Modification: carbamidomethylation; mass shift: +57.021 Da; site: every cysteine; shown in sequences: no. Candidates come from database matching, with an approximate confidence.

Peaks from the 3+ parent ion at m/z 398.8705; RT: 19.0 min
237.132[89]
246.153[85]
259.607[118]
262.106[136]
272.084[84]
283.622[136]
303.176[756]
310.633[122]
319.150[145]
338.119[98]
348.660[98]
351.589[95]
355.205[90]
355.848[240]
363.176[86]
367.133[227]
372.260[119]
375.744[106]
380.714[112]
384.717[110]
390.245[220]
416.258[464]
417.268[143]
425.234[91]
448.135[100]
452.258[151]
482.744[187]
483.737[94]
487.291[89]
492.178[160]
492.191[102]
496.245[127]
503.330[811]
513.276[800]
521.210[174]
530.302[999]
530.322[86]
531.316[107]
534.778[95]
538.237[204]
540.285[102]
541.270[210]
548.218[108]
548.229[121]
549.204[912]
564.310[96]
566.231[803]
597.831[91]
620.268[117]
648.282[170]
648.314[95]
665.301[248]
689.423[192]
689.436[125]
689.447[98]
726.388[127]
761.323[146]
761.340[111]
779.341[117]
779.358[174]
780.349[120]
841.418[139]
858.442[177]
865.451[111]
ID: QAHDGGVNLGAR
Certainty: near certain, 99%
PTMs: none
Matched intensity: 53%
Cleavages seen: 6 of 11
Measured neutral mass: 1193.590 Da
Order not fixed by the main ion series: Q1-H3, D4-G6, A11-R12
Peak identities:
246.153 → y2
303.176 → y3
416.258 → y4
530.302 → y5
858.442 → y9
566.231 → b6
283.622 → b6^2
665.301 → b7
779.341 → b8
513.276 → y5-NH3
726.388 → y8-NH3
841.418 → y9-NH3
319.150 → b3-H2O
492.178 → b5-NH3
548.218 → b6-H2O
549.204 → b6-NH3
648.282 → b7-NH3
761.340 → b8-H2O
538.237 → a6
367.133 → internal HDGG

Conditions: Material from Candidatus Lokiarchaeum ossiferum was analysed. Experimental condition: material: formaldehyde-crosslinked cell lysate; treatment: anti-Lokiactin antibody pull-down; extract: immunoprecipitation, on-bead digest. Proteins were cut into peptides with trypsin. Data were collected on timsTOF HT.